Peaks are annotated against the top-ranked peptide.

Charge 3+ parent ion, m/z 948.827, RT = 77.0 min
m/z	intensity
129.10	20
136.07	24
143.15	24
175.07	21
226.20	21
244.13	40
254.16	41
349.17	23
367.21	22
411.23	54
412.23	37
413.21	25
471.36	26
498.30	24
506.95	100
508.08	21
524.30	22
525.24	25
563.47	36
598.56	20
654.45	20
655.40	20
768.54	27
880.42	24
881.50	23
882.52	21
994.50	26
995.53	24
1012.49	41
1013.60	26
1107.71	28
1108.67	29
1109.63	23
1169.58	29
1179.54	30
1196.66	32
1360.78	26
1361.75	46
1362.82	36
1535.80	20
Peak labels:
y2 +PK: 244.13
y10: 1169.58
y14: 1535.80
y14 2+: 768.54
b8 2+: 471.36
b9 +A: 1012.49
b9 2+: 506.95
b10 2+ +L: 563.47
b11 +A: 1196.66
y1-H2O: 129.10
y2-H2O: 226.20
b9-H2O: 994.50
b10-H2O: 1107.71
b11-NH3: 1179.54
a1: 143.15
immonium Y: 136.07
b9 M+1: 1013.60
Match: [Carbamidomethyl]-LDKVDPSEALAIPGVISYFDANDIPK
Chance of being right: 15%
Not ruled out: [Carbamidomethyl]-IDKVDPSEALAIPGVISYFDANDIPK 15%
Observed mass: 2843.459 Da

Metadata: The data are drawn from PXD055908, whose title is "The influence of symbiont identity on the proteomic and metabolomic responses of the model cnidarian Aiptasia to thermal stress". In terms of species, the sample is from Exaiptasia diaphana. Sample conditions: material: host tissue fraction (symbionts removed). Cleavage enzyme: trypsin. Fragmentation: HCD; instrument: Orbitrap Fusion Lumos. Fragment tolerance: 0.5 m/z.